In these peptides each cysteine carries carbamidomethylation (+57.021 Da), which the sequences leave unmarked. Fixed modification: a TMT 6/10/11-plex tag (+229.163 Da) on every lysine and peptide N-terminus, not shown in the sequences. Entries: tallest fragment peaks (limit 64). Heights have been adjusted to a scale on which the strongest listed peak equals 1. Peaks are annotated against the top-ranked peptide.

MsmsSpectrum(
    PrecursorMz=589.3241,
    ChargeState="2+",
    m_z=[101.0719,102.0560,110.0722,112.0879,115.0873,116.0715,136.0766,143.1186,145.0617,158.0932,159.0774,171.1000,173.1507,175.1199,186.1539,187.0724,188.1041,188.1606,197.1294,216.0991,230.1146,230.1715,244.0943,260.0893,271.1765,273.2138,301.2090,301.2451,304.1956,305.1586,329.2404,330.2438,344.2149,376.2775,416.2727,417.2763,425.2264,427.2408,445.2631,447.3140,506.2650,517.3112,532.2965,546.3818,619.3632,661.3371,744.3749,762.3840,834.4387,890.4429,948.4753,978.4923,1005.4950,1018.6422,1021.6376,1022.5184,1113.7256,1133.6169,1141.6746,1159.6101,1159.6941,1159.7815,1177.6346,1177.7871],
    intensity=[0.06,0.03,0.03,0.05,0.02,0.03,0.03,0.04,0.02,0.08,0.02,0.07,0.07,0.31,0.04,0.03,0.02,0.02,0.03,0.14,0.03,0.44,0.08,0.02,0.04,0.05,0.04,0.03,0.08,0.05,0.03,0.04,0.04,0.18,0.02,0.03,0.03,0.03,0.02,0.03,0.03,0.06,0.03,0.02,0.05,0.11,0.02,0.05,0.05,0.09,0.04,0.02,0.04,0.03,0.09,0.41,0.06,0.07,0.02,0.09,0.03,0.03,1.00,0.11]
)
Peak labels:
175.1199  y1
517.3112  y4
834.4387  y7
344.2149  b1
445.2631  b2
532.2965  b3
661.3371  b4
762.3840  b5
890.4429  b6
158.0932  y1-NH3
271.1765  y2-NH3
744.3749  b5-H2O
101.0719  Q immonium
102.0560  E immonium
112.0879  R-NH3 immonium
230.1715  cleaved tag
What it could be:
  NTSETQIR (99%)
Molecular formula: C45[13C]4H85N14[15N]O18
Calculated monoisotopic mass: 1176.6302 Da
Mass error: +3.0 ppm
Explained intensity: 30%
Bond coverage: 7 of 7
Protein: Imidazoleglycerol-phosphate dehydratase (hisB, Q0K689)
Location: 9-16
Taxon: Cupriavidus necator
Order taken from the database: none

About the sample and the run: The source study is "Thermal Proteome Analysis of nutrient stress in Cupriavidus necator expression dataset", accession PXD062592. The sample was obtained from Cupriavidus necator H16. The sample: strain: H16; material: cells. The peptides come from proteins digested with trypsin. Spectra were acquired on Q Exactive. These are deconvoluted peaks, so an ion of higher charge, the precursor included, can appear at its 1+ m/z.